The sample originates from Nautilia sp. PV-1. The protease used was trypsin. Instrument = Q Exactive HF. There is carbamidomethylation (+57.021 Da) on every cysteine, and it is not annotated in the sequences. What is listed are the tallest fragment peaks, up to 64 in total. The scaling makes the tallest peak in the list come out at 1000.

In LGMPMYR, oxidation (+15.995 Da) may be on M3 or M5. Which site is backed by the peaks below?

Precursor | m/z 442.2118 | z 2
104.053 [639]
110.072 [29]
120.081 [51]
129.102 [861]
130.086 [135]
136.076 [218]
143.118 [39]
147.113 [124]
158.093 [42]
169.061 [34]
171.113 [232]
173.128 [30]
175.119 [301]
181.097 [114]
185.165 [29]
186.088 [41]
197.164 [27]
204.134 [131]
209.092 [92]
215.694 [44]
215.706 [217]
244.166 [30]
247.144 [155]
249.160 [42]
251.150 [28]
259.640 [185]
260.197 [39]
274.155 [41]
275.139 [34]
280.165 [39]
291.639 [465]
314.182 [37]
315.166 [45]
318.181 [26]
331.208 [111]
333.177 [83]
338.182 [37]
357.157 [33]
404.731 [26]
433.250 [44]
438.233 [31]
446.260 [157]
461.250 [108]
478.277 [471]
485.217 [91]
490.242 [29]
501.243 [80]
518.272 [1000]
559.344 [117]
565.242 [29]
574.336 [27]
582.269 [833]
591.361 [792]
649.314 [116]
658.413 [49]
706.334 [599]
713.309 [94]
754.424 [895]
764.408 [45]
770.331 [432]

The modification is on M5: LGMPM[+15.9949]YR. Localization to M5 is in line with y4^2 at 291.639, y3 at 485.217 and y4 at 582.269; localization to M3 is not.

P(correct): 0.99
What each peak is: {"518.272": "y4-CH4SO", "582.269": "y4", "104.053": "Imm-M", "706.334": "y6-CH4SO", "291.639": "y4^2", "770.331": "y6", "175.119": "y1", "171.113": "b2", "136.076": "Imm-Y", "259.640": "y4-CH4SO^2", "649.314": "y5-CH4SO", "713.309": "y5", "485.217": "y3", "158.093": "y1-NH3", "274.155": "a3", "143.118": "a2", "338.182": "y2", "357.157": "y5^2", "565.242": "y4-NH3"}
Probable second peptide in the scan: KYIFGVR, 2+, precursor 441.76. Ions: y3 331.208, y4 478.277, y5 591.361, y6 754.424